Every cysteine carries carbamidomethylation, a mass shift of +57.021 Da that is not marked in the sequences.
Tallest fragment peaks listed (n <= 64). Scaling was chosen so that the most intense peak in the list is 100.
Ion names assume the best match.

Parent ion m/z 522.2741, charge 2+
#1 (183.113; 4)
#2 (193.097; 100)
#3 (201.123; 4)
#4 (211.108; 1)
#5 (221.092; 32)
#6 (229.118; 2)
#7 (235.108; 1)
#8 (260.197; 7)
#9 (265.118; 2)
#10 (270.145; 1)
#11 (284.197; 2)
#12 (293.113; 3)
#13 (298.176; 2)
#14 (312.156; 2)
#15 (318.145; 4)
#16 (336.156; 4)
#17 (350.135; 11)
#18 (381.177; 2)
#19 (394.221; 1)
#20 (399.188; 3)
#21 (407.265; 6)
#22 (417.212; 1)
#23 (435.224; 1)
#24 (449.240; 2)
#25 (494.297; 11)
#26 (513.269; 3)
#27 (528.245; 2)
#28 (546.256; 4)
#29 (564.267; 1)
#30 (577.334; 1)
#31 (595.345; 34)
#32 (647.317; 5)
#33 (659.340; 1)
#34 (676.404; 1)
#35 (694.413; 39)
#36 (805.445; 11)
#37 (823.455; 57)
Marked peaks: y2+ = 260.197, y3+ = 407.265, y4+ = 494.297, y5+ = 595.345, y5++ = 298.176, y6+ = 694.413, y7+ = 823.455, b2+ = 221.092, b3+ = 350.135, y5-H2O+ = 577.334, y6-H2O+ = 676.404, y7-H2O+ = 805.445, a2+ = 193.097, precursor-H2O++ = 513.269, internal-VT-H2O = 183.113, internal-VT = 201.123, internal-EV-H2O = 211.108, internal-EV = 229.118, internal-SF = 235.108, internal-YE-CO = 265.118, internal-YE = 293.113, internal-TSF-H2O = 318.145, internal-TSF = 336.156, internal-VTSF = 435.224, internal-TSFL = 449.240
Suggested sequence: GYEVTSFLK (prob. 99%)
Monoisotopic mass: 1042.5335 Da | Precursor mass error: +0.1 ppm | Intensity explained: 93% | Bonds covered: 6 of 8 | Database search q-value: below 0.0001 | Protein's organism: Chaetomium thermophilum | Neutral mass: 1042.534 Da | Order not shown by the fragments: G1-Y2, L8-K9

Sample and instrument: The origin of the sample is Thermochaetoides thermophila. The sample: material: purified mitochondrial complex I. The proteins had been digested by trypsin. For these measurements the instrument was Orbitrap Fusion Lumos and fragmentation was done by HCD.